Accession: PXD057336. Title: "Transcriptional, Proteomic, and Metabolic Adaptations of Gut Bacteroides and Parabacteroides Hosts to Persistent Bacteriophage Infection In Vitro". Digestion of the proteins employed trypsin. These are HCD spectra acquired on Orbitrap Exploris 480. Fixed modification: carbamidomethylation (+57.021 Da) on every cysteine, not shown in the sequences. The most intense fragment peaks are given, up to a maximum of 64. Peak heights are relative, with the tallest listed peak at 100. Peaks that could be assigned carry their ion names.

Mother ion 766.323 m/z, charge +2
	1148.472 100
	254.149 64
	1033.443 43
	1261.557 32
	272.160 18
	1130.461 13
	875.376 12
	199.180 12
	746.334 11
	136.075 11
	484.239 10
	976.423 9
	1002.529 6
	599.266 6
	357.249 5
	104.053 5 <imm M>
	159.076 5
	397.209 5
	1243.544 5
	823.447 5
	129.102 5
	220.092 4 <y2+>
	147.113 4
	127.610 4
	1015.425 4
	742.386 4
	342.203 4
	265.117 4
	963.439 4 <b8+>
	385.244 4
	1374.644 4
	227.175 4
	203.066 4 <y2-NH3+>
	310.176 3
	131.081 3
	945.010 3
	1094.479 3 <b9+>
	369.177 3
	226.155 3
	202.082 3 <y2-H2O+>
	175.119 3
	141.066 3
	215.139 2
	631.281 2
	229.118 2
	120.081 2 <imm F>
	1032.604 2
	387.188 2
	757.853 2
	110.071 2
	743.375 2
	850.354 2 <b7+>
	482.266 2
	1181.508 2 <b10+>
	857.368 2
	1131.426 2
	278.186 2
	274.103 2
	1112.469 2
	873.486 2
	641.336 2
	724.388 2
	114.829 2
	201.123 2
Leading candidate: TKDNDEFLMSMNS [90%]
Mods: none; Elemental formula: C62H98N16O25S2; Theoretical neutral mass: 1530.6330 Da; Backbone bonds with an ion: 5 of 12; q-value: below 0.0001; Protein match: Transcription termination factor Rho (rho, A0A412YG08); Observed mass: 1530.631 Da; Residues whose order the peaks leave open: T1-F7, N12-S13
Likely also present: GTLIDGTEFDSSYK, charge 2, m/z 766.86; its peaks: 147.113 [y1+]; 159.076 [b2+]; 272.160 [b3+]; 310.176 [y2+]; 385.244 [b4+]; 397.209 [y3+]; 484.239 [y4+]; 599.266 [y5+]; 746.334 [y6+]; 875.376 [y7+]; 976.423 [y8+]; 1033.443 [y9+]; 1148.472 [y10+]; 1261.557 [y11+]; 1374.644 [y12+]